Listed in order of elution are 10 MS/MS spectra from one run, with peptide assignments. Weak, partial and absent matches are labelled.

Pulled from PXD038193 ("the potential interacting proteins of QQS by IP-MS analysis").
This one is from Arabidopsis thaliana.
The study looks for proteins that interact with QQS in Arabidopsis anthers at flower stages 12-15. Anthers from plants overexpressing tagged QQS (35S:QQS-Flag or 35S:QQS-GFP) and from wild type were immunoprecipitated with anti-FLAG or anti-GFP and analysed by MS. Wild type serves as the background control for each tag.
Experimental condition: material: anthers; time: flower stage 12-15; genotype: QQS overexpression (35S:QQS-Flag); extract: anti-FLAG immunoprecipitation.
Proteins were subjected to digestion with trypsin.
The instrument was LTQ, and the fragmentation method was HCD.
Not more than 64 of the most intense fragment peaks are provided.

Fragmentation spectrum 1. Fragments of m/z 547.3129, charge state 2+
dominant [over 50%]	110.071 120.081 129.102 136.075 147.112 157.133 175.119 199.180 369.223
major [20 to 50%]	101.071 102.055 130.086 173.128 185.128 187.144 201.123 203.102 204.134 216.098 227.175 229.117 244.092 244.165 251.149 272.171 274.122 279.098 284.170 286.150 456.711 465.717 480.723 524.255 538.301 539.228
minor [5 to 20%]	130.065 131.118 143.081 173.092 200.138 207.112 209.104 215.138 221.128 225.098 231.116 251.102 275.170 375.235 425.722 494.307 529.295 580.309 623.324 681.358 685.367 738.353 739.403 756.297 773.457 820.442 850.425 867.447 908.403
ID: LLQMNPIHK (medium, 80%)
What each peak is: 101.071 [Q immonium]; 110.071 [H immonium]; 129.102 [y1-H2O]; 130.086 [y1-NH3]; 147.112 [y1]; 199.180 [a2]; 227.175 [b2]; 284.170 [y2]; 494.307 [y4]; 538.301 [parent-H2O 2+]; 850.425 [y7-NH3]; 867.447 [y7]

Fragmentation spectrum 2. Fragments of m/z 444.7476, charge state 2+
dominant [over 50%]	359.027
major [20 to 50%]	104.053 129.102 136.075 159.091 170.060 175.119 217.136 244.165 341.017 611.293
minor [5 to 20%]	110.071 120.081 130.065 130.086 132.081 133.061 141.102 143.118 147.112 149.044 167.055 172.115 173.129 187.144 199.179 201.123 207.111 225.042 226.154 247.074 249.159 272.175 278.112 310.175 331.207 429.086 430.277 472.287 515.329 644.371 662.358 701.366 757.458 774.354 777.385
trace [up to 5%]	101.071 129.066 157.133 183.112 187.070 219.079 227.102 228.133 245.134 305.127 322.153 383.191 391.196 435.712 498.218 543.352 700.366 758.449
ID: MDVVSIPK (high, 98%)
PTMs: none
Formula: C39H69N9O12S
What each peak is: 104.053 [M immonium]; 129.102 [y1-H2O]; 130.086 [y1-NH3]; 147.112 [y1]; 219.079 [a2]; 226.154 [y2-H2O]; 244.165 [y2]; 247.074 [b2]; 272.175 [y5 2+]; 543.352 [y5]; 757.458 [y7]

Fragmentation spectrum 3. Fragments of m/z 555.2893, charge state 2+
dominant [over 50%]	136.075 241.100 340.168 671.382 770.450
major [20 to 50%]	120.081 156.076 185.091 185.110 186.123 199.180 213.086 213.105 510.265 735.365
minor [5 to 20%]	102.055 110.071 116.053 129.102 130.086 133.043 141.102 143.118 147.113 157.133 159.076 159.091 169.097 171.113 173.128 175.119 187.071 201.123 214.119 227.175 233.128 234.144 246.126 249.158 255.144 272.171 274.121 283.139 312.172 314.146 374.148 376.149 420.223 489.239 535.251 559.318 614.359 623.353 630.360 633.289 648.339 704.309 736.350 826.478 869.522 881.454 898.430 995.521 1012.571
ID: NVC(cam)IIPVSAH (medium, 80%)
What each peak is: 110.071 [H immonium]; 133.043 [C(cam) immonium]; 156.076 [y1]; 186.123 [a2]; 214.119 [b2]; 314.146 [y3]; 374.148 [b3]; 510.265 [y5]; 623.353 [y6]; 995.521 [y9]

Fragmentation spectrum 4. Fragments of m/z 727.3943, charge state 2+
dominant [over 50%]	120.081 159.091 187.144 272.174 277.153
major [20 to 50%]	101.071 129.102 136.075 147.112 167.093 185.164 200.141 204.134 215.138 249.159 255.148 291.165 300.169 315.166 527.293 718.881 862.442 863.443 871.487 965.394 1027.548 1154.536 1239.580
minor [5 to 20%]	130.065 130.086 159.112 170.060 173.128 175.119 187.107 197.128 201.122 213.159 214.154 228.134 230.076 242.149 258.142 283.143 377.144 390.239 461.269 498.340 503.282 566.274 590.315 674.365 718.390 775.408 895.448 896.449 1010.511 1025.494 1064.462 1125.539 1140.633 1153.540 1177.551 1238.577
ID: QLFH(cam)PEQLISGK (low, 40%)
What each peak is: 101.071 [a1]; 120.081 [F immonium]; 129.102 [y1-H2O]; 130.086 [y1-NH3]; 147.112 [y1]; 187.107 [y2-NH3]; 204.134 [y2]; 214.154 [a2]; 242.149 [b2]; 258.142 [internal ISG]; 291.165 [y3]; 566.274 [b4-NH3]; 718.390 [parent-H2O 2+]; 718.881 [parent-NH3 2+]; 871.487 [y8]

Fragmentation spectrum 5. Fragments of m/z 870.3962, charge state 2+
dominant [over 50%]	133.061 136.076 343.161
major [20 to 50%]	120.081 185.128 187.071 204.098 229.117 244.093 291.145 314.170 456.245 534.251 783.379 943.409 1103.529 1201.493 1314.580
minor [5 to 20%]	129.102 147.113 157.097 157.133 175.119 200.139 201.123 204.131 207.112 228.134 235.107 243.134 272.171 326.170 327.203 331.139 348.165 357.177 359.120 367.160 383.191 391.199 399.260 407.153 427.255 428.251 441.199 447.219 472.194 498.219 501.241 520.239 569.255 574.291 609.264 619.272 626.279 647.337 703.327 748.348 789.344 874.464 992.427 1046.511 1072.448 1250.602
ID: VENLYEGPLDDQYAN (high, 99%)
PTMs: none
Formula: C76H110N18O29
What each peak is: 133.061 [y1]; 136.076 [Y immonium]; 187.071 [y2-NH3]; 201.123 [a2]; 204.098 [y2]; 229.117 [b2]; 326.170 [internal PLD]; 343.161 [b3]; 357.177 [internal ENL]; 359.120 [internal DDQ]; 367.160 [y3]; 383.191 [internal GPLD]; 391.199 [internal NLY]; 407.153 [internal DQY]; 428.251 [a4]; 441.199 [internal PLDD]; 456.245 [b4]; 520.239 [internal ENLY]; 569.255 [internal PLDDQ]; 748.348 [b6]; 992.427 [y9]

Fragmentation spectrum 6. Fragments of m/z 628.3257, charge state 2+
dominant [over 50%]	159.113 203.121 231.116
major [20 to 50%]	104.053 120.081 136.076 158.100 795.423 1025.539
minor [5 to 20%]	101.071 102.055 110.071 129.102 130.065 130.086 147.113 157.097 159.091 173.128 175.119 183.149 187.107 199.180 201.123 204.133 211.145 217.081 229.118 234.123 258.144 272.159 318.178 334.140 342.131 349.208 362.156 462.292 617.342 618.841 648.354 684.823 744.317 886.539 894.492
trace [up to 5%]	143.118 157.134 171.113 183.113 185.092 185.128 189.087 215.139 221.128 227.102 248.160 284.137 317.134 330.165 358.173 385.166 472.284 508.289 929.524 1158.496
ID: MVMVFGEITTK (high, 99%)
PTMs: none
Formula: C56H94N12O16S2
What each peak is: 102.055 [E immonium]; 104.053 [M immonium]; 120.081 [F immonium]; 129.102 [y1-H2O]; 130.086 [y1-NH3]; 147.113 [y1]; 203.121 [a2]; 215.139 [internal IT]; 231.116 [b2]; 248.160 [y2]; 334.140 [internal FGE]; 349.208 [y3]; 362.156 [b3]; 462.292 [y4]; 648.354 [y6]; 795.423 [y7]; 894.492 [y8]; 1025.539 [y9]

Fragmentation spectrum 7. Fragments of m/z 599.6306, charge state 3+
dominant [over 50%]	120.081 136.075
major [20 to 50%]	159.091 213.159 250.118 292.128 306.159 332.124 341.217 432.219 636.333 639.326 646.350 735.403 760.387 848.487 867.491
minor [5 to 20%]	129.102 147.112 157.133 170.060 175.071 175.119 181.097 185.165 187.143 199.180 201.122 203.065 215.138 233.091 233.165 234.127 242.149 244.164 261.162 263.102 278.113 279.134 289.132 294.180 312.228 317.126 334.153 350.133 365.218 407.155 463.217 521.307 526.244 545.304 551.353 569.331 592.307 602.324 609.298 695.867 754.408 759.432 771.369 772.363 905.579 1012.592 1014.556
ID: NYELPDGQVITIGAER with a sodium ion in place of a proton (+21.982 Da); the site is not settled (fairly high, 90%)
What each peak is: 136.075 [Y immonium]; 175.119 [y1]; 242.149 [internal IGA]; 250.118 [a2]; 278.113 [b2]; 341.217 [internal QVI]; 407.155 [b3]; 432.219 [y4]; 545.304 [y5]; 639.326 [y12 2+]; 646.350 [y6]; 695.867 [y13 2+]; 759.432 [y7]; 760.387 [y14 2+]

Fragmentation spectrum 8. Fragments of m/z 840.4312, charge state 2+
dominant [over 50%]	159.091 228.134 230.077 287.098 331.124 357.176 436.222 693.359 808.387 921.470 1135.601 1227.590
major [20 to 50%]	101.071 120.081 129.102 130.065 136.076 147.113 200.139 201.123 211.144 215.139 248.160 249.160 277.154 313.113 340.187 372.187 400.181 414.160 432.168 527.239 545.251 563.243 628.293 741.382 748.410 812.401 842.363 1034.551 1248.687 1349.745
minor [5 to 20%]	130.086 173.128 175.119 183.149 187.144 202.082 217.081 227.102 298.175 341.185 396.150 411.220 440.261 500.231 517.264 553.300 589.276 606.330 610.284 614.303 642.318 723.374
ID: TN(deam)NTLTIIDSGIGMTK (fairly high, 95%)
PTMs: deamidation on N2
Formula: C70H122N18O27S
What each peak is: 129.102 [y1-H2O]; 130.086 [y1-NH3]; 147.113 [y1]; 187.144 [internal TL-CO]; 202.082 [internal N(deam)N-CO]; 215.139 [internal TL]; 217.081 [b2]; 228.134 [internal GIG]; 230.077 [internal N(deam)N]; 248.160 [y2]; 313.113 [b3-H2O]; 331.124 [b3]; 414.160 [b4-H2O]; 432.168 [b4]; 436.222 [y4]; 517.264 [a5]; 545.251 [b5]; 606.330 [y6]; 628.293 [b6-H2O]; 693.359 [y7]; 741.382 [b7-H2O]; 808.387 [y8]; 921.470 [y9]; 1034.551 [y10]; 1135.601 [y11]; 1248.687 [y12]; 1349.745 [y13]

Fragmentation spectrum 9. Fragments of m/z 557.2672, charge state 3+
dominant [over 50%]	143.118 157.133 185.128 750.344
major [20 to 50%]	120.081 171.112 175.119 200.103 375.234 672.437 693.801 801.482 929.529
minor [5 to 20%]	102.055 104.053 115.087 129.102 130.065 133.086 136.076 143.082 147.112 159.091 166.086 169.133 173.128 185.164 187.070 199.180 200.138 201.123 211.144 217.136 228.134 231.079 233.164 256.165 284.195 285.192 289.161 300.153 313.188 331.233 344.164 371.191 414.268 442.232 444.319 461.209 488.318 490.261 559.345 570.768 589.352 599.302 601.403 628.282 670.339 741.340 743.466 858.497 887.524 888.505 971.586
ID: AVLMDLEPGTMDSLR plus a sodium ion in place of a proton (+21.982 Da), site not determined (low, 45%); alternatively AVLMDLEPGTMDSIR, carrying a sodium ion in place of a proton (+21.982 Da) at an undetermined site (low, 45%)
These differ only by I and L, which have the same mass.
What each peak is, assuming the first: 104.053 [M immonium]; 143.118 [a2]; 171.112 [b2]; 175.119 [y1]; 284.195 [b3]; 375.234 [y3]; 490.261 [y4]; 570.768 [y10 2+]; 628.282 [y11 2+]; 693.801 [y12 2+]; 741.340 [y13-H2O 2+]; 750.344 [y13 2+]

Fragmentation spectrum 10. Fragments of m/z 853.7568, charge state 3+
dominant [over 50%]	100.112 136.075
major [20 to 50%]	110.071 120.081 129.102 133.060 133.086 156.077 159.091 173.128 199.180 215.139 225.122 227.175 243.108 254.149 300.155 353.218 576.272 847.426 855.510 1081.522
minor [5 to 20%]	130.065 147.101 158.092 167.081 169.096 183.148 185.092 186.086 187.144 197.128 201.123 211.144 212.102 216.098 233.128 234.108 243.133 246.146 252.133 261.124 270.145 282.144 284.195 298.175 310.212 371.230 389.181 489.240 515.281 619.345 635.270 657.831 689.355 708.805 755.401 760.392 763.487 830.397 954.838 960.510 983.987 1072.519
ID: ELGVPIVMHDYLTGGFTANTSLSH (low, 50%)
What each peak is: 110.071 [H immonium]; 120.081 [F immonium]; 136.075 [Y immonium]; 156.077 [y1]; 215.139 [a2]; 216.098 [internal TGG]; 225.122 [b2-H2O]; 243.108 [y2]; 243.133 [b2]; 254.149 [internal GVP]; 282.144 [b3-H2O]; 300.155 [b3]; 310.212 [internal VPI]; 489.240 [y9 2+]; 830.397 [y8]